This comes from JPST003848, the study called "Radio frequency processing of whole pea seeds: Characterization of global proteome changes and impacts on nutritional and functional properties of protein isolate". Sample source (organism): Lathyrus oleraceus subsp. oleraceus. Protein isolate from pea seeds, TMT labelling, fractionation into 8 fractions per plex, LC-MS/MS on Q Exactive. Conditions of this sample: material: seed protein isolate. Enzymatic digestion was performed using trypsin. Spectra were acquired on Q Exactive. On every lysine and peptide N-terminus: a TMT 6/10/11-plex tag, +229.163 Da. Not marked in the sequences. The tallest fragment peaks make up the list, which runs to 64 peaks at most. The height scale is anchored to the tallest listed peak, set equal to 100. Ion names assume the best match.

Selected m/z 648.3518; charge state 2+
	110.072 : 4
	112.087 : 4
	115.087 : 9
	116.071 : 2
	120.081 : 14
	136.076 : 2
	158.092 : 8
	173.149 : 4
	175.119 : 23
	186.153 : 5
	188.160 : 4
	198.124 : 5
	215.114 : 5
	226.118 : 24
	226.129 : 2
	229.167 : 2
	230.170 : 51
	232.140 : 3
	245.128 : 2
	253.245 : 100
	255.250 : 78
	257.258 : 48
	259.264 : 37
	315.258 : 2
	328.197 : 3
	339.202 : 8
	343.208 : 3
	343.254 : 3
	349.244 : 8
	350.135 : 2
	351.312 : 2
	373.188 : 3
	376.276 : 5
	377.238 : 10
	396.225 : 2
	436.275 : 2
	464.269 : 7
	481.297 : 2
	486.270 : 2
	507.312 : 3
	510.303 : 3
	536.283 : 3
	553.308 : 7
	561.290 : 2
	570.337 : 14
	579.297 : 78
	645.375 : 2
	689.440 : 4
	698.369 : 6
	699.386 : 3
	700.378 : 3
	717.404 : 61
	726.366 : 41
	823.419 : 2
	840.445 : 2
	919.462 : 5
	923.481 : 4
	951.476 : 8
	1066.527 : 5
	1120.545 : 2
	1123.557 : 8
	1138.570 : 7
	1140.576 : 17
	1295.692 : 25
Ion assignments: 175.119 y1 | 232.140 y2 | 570.337 y5 | 717.404 y6 | 919.462 y8 | 377.238 b1 | 464.269 b2 | 579.297 b3 | 726.366 b4 | 823.419 b5 | 951.476 b6 | 158.092 y1-NH3 | 215.114 y2-NH3 | 328.197 y3-NH3 | 553.308 y5-NH3 | 700.378 y6-NH3 | 561.290 b3-H2O | 349.244 a1 | 436.275 a2 | 698.369 a4 | 923.481 a6 | 1295.692 parent | 339.202 int(PQL) | 350.135 int(SDF) | 373.188 int(FPQ) | 396.225 int(PQLG) | 486.270 int(FPQL) | 112.087 R-NH3 immonium | 120.081 F immonium | 230.170 cleaved tag
Candidate sequences:
#1 FSDFPQLGR (very strong)
Theoretical neutral mass: 1294.6873 Da | Matched intensity: 50% | Bonds covered: 8 of 8 | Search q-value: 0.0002 | Residues whose order the peaks leave open: none